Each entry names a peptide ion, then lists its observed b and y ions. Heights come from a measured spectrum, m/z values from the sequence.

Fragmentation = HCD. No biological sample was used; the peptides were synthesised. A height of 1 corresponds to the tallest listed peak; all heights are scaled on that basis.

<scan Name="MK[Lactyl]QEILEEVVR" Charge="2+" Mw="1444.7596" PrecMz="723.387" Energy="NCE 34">
<mz>175.119 274.187 332.164 373.256 460.222 502.298 589.265 631.341 657.867 702.349 744.425 857.509 986.552 1114.610 1271.655 1314.726</mz>
<rel>0.14 0.05 0.42 0.08 0.13 0.14 0.08 0.22 0.02 0.02 0.46 0.39 0.60 1.00 0.01 0.05</rel>
<ann>"y1" "y2" "b2" "y3" "b3" "y4" "b4" "y5" "y10 2+" "b5" "y6" "y7" "y8" "y9" "b10" "y10"</ann>
</scan>

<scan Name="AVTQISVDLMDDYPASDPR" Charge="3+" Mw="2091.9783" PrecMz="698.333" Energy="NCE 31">
<mz>171.113 175.119 272.172 321.664 400.219 403.196 474.231 513.303 545.268 600.335 642.321 805.384 814.430 847.391 920.411 927.515 1035.438 1058.555 1166.478 1173.582 1279.562 1288.609 1394.589 1451.672 1580.690</mz>
<rel>0.08 0.06 1.00 0.05 0.07 0.01 0.02 0.04 0.04 0.03 0.38 0.07 0.04 0.01 0.03 0.03 0.03 0.01 0.02 0.01 0.01 0.01 0.01 0.01 0.01</rel>
<ann>"b2" "y1" "y2" "y6 2+" "b4" "y7 2+" "y4" "b5" "y5" "b6" "y6" "y7" "b8" "y15 2+" "y8" "b9" "y9" "b10" "y10" "b11" "y11" "b12" "y12" "b13" "y14"</ann>
</scan>

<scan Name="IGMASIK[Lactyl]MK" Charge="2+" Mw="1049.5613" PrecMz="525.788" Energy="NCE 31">
<mz>147.113 171.113 278.153 302.153 339.696 373.190 387.215 440.735 452.735 469.246 478.269 591.353 678.385 749.423 773.423 880.463 937.485</mz>
<rel>0.33 0.50 0.16 0.14 0.01 0.05 0.01 0.04 0.02 0.01 0.39 0.15 0.64 0.76 0.01 0.29 1.00</rel>
<ann>"y1" "b2" "y2" "b3" "y5 2+" "b4" "b7 2+" "y7 2+" "b8 2+" "y8 2+" "y3" "y4" "y5" "y6" "b7" "y7" "y8"</ann>
</scan>

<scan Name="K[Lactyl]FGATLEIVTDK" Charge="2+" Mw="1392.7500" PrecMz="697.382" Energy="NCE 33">
<mz>147.113 262.140 348.192 363.187 405.213 462.256 476.250 516.292 575.340 577.298 690.382 704.383 817.467 819.425 918.514 932.509 989.551 1046.573 1193.641</mz>
<rel>0.08 0.11 0.20 0.29 0.33 0.28 0.05 0.06 0.18 0.02 0.02 0.13 0.11 0.03 0.24 0.02 0.10 1.00 0.30</rel>
<ann>"y1" "y2" "b2" "y3" "b3" "y4" "b4" "b9 2+" "y5" "b5" "b6" "y6" "y7" "b7" "y8" "b8" "y9" "y10" "y11"</ann>
</scan>

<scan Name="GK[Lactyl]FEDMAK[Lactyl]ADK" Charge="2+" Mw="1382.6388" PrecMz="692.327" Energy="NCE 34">
<mz>147.113 258.145 262.140 333.177 405.213 533.293 604.330 735.371 850.398 979.440 1126.509</mz>
<rel>0.07 0.79 0.10 0.24 0.16 0.23 0.22 0.25 0.31 0.49 1.00</rel>
<ann>"y1" "b2" "y2" "y3" "b3" "y4" "y5" "y6" "y7" "y8" "y9"</ann>
</scan>

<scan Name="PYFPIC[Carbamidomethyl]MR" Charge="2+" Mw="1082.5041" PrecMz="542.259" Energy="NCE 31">
<mz>175.119 261.123 290.141 306.159 338.667 408.192 412.201 466.190 579.274 618.329 676.327 778.359 823.395 986.459</mz>
<rel>0.28 0.80 0.01 0.04 0.08 0.11 0.15 0.07 0.11 0.02 1.00 0.01 0.68 0.24</rel>
<ann>"y1" "b2" "y4 2+" "y2" "y5 2+" "b3" "y6 2+" "y3" "y4" "b5" "y5" "b6" "y6" "y7"</ann>
</scan>

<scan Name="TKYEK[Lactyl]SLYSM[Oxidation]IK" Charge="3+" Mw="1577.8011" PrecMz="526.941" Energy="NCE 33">
<mz>147.113 230.150 260.197 329.167 361.690 393.213 405.206 407.232 494.264 522.256 657.328 722.372 739.384 770.412 809.404 857.444 922.488</mz>
<rel>0.38 0.15 0.12 0.04 0.14 0.05 0.04 0.09 0.55 0.09 1.00 0.13 0.03 0.15 0.27 0.18 0.05</rel>
<ann>"y1" "b2" "y2" "y5 2+" "b5 2+" "b3" "b6 2+" "y3" "y4" "b4" "y5" "b5" "y11 2+" "y6" "b6" "y7" "b7"</ann>
</scan>

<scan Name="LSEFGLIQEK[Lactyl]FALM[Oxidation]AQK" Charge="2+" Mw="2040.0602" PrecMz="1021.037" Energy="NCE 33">
<mz>147.113 201.123 330.166 346.208 477.234 493.244 534.256 606.328 609.324 647.340 760.424 824.433 888.483 1024.550 1153.592 1217.641 1281.651 1394.735</mz>
<rel>1.00 0.99 0.31 0.30 0.17 0.52 0.52 0.18 0.25 0.22 0.51 0.60 0.16 0.32 0.26 0.37 0.57 0.20</rel>
<ann>"y1" "b2" "b3" "y3" "b4" "y4" "b5" "y5" "b10 2+" "b6" "b7" "y7" "b8" "y8" "y9" "b10" "y10" "y11"</ann>
</scan>

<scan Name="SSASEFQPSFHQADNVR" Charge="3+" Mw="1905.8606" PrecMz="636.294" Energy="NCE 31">
<mz>175.071 175.119 246.108 274.187 333.140 388.230 420.210 462.183 493.744 503.257 537.260 574.294 585.786 649.815 702.353 723.350 737.310 760.326 787.871 831.387 834.363 839.412 866.906 910.422 921.395 986.480 1068.463 1073.512 1170.565 1298.624 1445.692</mz>
<rel>0.38 0.13 0.13 0.03 0.06 0.16 0.10 0.04 0.03 0.05 0.11 0.15 1.00 0.02 0.20 0.21 0.01 0.01 0.06 0.22 0.01 0.20 0.09 0.01 0.01 0.06 0.01 0.08 0.56 0.02 0.01</rel>
<ann>"b2" "y1" "b3" "y2" "b4" "y3" "y7 2+" "b5" "y8 2+" "y4" "y9 2+" "y5" "y10 2+" "y11 2+" "y6" "y12 2+" "b7" "b14 2+" "y13 2+" "y14 2+" "b8" "y7" "y15 2+" "y16 2+" "b9" "y8" "b10" "y9" "y10" "y11" "y12"</ann>
</scan>

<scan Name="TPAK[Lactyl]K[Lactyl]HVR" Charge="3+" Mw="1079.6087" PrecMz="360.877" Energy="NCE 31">
<mz>137.597 175.119 199.108 206.127 270.145 274.187 306.185 404.222 406.243 411.246 441.761 453.756 470.261 490.288 611.362 807.436 811.478 882.516</mz>
<rel>0.01 0.25 0.08 0.03 0.01 0.17 0.05 0.01 0.34 0.25 0.90 0.01 0.01 1.00 0.25 0.01 0.13 0.14</rel>
<ann>"y2 2+" "y1" "b2" "y3 2+" "b3" "y2" "y4 2+" "b6 2+" "y5 2+" "y3" "y6 2+" "b7 2+" "b4" "y7 2+" "y4" "b6" "y5" "y6"</ann>
</scan>

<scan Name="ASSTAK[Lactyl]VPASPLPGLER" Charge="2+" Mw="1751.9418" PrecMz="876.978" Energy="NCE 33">
<mz>159.076 175.119 304.162 418.193 518.793 571.320 618.309 717.378 781.457 868.489 939.526 972.500 1036.579 1069.552 1135.647 1335.763 1406.800</mz>
<rel>0.02 0.05 0.01 0.03 0.01 0.05 0.04 0.02 0.05 0.05 0.02 0.02 1.00 0.01 0.17 0.07 0.02</rel>
<ann>"b2" "y1" "y2" "b5" "y10 2+" "y5" "b6" "b7" "y7" "y8" "y9" "b10" "y10" "b11" "y11" "y12" "y13"</ann>
</scan>

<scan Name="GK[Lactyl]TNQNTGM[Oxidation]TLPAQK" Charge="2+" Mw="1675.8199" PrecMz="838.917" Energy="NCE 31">
<mz>147.113 258.145 275.171 346.208 359.193 437.207 443.261 473.235 657.393 659.825 666.317 816.385 861.450 873.406 962.498 1076.541 1234.573 1318.642 1419.690</mz>
<rel>0.12 0.35 0.25 0.01 0.10 0.01 1.00 0.09 0.11 0.03 0.01 0.03 0.15 0.02 0.07 0.05 0.04 0.13 0.04</rel>
<ann>"y1" "b2" "y2" "y3" "b3" "b8 2+" "y4" "b4" "y6" "y12 2+" "b12 2+" "b7" "y8" "b8" "y9" "y10" "b11" "y12" "y13"</ann>
</scan>

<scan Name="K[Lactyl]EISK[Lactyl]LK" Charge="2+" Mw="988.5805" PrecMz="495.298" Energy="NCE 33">
<mz>147.113 260.197 460.313 547.345 660.429 789.472</mz>
<rel>0.25 0.18 0.13 0.92 1.00 0.01</rel>
<ann>"y1" "y2" "y3" "y4" "y5" "y6"</ann>
</scan>